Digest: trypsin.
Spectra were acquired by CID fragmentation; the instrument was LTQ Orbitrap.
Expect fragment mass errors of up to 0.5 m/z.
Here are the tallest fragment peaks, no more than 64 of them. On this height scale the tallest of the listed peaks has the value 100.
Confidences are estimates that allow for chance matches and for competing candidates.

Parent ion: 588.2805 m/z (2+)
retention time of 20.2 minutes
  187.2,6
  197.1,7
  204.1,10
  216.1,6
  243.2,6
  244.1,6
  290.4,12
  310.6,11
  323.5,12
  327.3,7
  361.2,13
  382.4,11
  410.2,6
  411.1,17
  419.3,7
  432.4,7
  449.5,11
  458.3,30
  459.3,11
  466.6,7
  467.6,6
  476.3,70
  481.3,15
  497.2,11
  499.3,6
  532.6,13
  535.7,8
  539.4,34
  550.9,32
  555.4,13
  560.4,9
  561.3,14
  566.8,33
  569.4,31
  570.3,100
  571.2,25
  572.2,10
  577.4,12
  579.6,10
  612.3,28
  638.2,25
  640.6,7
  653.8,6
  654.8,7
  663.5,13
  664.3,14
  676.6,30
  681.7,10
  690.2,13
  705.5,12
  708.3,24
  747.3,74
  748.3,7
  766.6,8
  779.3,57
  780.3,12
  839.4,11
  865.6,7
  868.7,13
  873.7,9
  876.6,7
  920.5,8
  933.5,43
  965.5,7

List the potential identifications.
ELGEGTLGEDR (high)

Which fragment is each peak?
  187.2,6 [n/a]
  197.1,7 [n/a]
  204.1,10 [n/a]
  216.1,6 [n/a]
  243.2,6 [b2]
  244.1,6 [n/a]
  290.4,12 [n/a]
  310.6,11 [n/a]
  323.5,12 [n/a]
  327.3,7 [n/a]
  361.2,13 [n/a]
  382.4,11 [n/a]
  410.2,6 [n/a]
  411.1,17 [b4-18]
  419.3,7 [y3]
  432.4,7 [n/a]
  449.5,11 [n/a]
  458.3,30 [n/a]
  459.3,11 [n/a]
  466.6,7 [n/a]
  467.6,6 [n/a]
  476.3,70 [y4]
  481.3,15 [n/a]
  497.2,11 [n/a]
  499.3,6 [n/a]
  532.6,13 [n/a]
  535.7,8 [n/a]
  539.4,34 [n/a]
  550.9,32 [n/a]
  555.4,13 [n/a]
  560.4,9 [n/a]
  561.3,14 [n/a]
  566.8,33 [n/a]
  569.4,31 [n/a]
  570.3,100 [n/a]
  571.2,25 [n/a]
  572.2,10 [n/a]
  577.4,12 [n/a]
  579.6,10 [n/a]
  612.3,28 [n/a]
  638.2,25 [n/a]
  640.6,7 [n/a]
  653.8,6 [n/a]
  654.8,7 [n/a]
  663.5,13 [n/a]
  664.3,14 [n/a]
  676.6,30 [n/a]
  681.7,10 [n/a]
  690.2,13 [y6]
  705.5,12 [n/a]
  708.3,24 [n/a]
  747.3,74 [y7]
  748.3,7 [y7 iso1]
  766.6,8 [n/a]
  779.3,57 [n/a]
  780.3,12 [n/a]
  839.4,11 [n/a]
  865.6,7 [n/a]
  868.7,13 [n/a]
  873.7,9 [n/a]
  876.6,7 [n/a]
  920.5,8 [n/a]
  933.5,43 [y9]
  965.5,7 [n/a]

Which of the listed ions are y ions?
y3, y4, y6, y7 and y9.

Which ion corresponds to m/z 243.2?
The identity of the m/z 243.2 peak is b2: the first 2 residues (EL), charge 1+.

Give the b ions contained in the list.
b2.

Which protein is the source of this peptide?
Aminopyrimidine aminohydrolase (tenA, A0A136WI61, Anaerotignum neopropionicum), residues 26 to 36.